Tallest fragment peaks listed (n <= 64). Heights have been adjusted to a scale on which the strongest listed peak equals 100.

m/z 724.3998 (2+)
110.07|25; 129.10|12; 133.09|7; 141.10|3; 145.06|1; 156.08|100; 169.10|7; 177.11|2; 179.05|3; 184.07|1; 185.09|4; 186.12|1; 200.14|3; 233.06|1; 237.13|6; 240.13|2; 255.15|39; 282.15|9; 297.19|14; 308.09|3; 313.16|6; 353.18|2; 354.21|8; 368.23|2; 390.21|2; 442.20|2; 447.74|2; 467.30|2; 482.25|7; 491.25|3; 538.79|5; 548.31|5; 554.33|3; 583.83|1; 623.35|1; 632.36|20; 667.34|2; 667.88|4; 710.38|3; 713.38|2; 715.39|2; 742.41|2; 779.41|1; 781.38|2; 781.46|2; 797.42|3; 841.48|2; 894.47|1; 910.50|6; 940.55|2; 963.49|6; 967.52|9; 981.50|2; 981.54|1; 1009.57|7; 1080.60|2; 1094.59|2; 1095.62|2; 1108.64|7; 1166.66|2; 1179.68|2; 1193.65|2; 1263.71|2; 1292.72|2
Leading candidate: [+42.0106]-AAPAKGENLSLVVH
Chance of being right: 99%
Chemical formula: C64H106N18O20
Mass error: +1.4 ppm
Share of listed intensity explained: 81%
Cleavages seen: 13 of 13
Precursor neutral mass: 1446.785 Da
Order not shown by the fragments: none
What each peak is: [(156.08, "y(1)"), (255.15, "y(2)"), (354.21, "y(3)"), (467.30, "y(4)"), (554.33, "y(5)"), (781.46, "y(7)"), (910.50, "y(8)"), (967.52, "y(9)"), (1095.62, "y(10)"), (548.31, "y(10)^2"), (1166.66, "y(11)"), (583.83, "y(11)^2"), (1263.71, "y(12)"), (632.36, "y(12)^2"), (667.88, "y(13)^2"), (185.09, "b(2)"), (282.15, "b(3)"), (353.18, "b(4)"), (667.34, "b(7)"), (781.38, "b(8)"), (894.47, "b(9)"), (447.74, "b(9)^2"), (981.50, "b(10)"), (491.25, "b(10)^2"), (1094.59, "b(11)"), (1193.65, "b(12)"), (1292.72, "b(13)"), (237.13, "y(2)-18"), (623.35, "y(12)-18^2"), (963.49, "b(10)-18"), (482.25, "b(10)-18^2"), (538.79, "b(11)-18^2"), (715.39, "precursor-18^2"), (141.10, "internal-AP-28"), (169.10, "internal-AP"), (186.12, "internal-KG"), (200.14, "internal-AK"), (240.13, "internal-APA"), (297.19, "internal-PAK"), (368.23, "internal-APAK"), (110.07, "imm(H)")]

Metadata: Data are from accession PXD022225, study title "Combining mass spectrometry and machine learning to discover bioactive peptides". Source species: Mus musculus. Conditions of this sample: material: liver; strain: C57BL/KS; genotype: Lepr db/+; health: lean control; time: age 15 weeks. The peptides went into the measurement without being digested by a protease. Fragmentation was done with HCD.